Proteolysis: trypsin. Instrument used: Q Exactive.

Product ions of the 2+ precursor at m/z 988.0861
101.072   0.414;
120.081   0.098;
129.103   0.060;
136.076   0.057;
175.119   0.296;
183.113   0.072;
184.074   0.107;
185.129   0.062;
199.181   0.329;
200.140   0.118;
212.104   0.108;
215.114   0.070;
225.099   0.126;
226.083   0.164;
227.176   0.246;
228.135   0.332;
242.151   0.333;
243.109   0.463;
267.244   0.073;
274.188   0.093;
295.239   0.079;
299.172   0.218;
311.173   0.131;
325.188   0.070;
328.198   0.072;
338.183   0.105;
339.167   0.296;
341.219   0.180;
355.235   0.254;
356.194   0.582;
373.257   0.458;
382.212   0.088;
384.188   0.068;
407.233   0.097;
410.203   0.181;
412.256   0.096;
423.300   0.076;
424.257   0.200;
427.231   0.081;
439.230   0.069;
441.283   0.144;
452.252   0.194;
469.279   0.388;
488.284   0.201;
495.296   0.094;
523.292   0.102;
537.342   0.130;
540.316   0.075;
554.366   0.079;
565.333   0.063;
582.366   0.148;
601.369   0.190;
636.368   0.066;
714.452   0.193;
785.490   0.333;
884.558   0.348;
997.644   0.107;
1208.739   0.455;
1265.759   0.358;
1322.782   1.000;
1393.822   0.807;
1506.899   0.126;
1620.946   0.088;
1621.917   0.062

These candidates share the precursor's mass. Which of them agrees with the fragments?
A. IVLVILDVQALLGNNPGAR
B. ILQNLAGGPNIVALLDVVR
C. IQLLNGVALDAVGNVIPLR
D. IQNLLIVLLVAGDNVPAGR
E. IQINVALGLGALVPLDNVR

B, ILQNLAGGPNIVALLDVVR. Per candidate, the matched b and y ions number 1 for A, 19 for B, 6 for C, 7 for D and 7 for E.

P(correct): 0.99
Peak assignments: 1322.782 (y13); 1393.822 (y14); 356.194 (internal LQN); 243.109 (internal QN); 373.257 (y3); 1208.739 (y11); 101.072 (immonium Q); 469.279 (b4); 1265.759 (y12); 884.558 (y8); 785.490 (y7); 242.151 (internal LQ); 228.135 (internal NL); 199.181 (a2); 175.119 (y1); 355.235 (b3); 227.176 (b2); 299.172 (internal NLA); 488.284 (y4); 424.257 (internal PNIV); 452.252 (b4-17); 714.452 (y6); 601.369 (y5); 582.366 (b5); 441.283 (a4); 1506.899 (y15); 200.140 (internal NL-28); 212.104 (internal PN); 997.644 (y9); 495.296 (internal PNIVA); 274.188 (y2); 382.212 (internal GPNI); 1620.946 (y16); 427.231 (internal QNLA); 554.366 (a5); 215.114 (internal QN-28); 325.188 (internal PNI); 636.368 (b6-17); 565.333 (b5-17); 185.129 (internal LA)